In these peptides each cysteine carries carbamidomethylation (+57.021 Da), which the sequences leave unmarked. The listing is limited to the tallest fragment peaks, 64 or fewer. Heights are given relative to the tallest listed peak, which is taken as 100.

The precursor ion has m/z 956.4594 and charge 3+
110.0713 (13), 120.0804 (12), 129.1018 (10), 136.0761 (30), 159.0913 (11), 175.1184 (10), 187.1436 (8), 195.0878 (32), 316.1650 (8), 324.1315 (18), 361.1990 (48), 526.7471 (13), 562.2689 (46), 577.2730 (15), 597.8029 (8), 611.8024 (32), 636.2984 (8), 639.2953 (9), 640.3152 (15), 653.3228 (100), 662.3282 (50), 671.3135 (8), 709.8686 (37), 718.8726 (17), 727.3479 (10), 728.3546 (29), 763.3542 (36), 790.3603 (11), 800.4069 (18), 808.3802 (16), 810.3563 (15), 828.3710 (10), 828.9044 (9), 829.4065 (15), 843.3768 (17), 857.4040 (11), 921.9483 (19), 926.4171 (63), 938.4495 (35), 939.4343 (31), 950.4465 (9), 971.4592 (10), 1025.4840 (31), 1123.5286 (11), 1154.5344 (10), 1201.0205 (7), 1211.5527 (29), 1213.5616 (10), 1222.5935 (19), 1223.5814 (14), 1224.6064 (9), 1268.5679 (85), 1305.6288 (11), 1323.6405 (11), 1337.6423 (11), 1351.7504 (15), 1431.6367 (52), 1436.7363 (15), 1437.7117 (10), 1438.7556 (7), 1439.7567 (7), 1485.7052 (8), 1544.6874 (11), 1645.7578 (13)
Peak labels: y1+ +R = 175.1184 | y2+ +W = 361.1990 | y4+ +TD = 577.2730 | y5+ +W = 763.3542 | y6+ +Y = 926.4171 | y7+ +V = 1025.4840 | y8+ +E = 1154.5344 | y9+ +G = 1211.5527 | y10+ +G = 1268.5679 | y11+ +Y = 1431.6367 | y12+ +L = 1544.6874 | y13+ +T = 1645.7578 | b2+ +GH = 195.0878 | b3+ +E = 324.1315 | b6+ +FLS = 671.3135 | b7+ +H = 808.3802 | b9++ +PF = 526.7471 | b10+ +A = 1123.5286 | b10++ = 562.2689 | b11+ +V = 1222.5935 | b11++ = 611.8024 | b12+ +T = 1323.6405 | b12++ = 662.3282 | b13+ +L = 1436.7363 | b13++ = 718.8726 | b14++ +Y = 800.4069 | b15++ +G = 828.9044 | b17++ +GE = 921.9483 | b18++ +V = 971.4592 | b7-H2O+ = 790.3603 | b12-H2O+ = 1305.6288 | b12-H2O++ = 653.3228 | b13-H2O++ = 709.8686 | prec-H2O+++ = 950.4465 | internal-PFA = 316.1650 | imm. H = 110.0713 | imm. F = 120.0804 | imm. Y = 136.0761 | imm. W = 159.0913 | b15++ M+1 = 829.4065
Peptide call: GHEFLSHPFAVTLYGGEVYWTDWR
P(correct): 0.99
Modified residues: none | Protein: Prolow-density lipoprotein receptor-related protein 1 (Lrp1, Q91ZX7) | Precursor neutral mass: 2866.356 Da

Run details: The sample was obtained from Mus musculus. Sample details: material: primary myoblasts; genotype: floxed control (Tnf flox); time: 2 days differentiation; extract: cytoplasmic protein fraction. Cleavage enzyme: trypsin. Data were collected with HCD fragmentation on Orbitrap Exploris 480.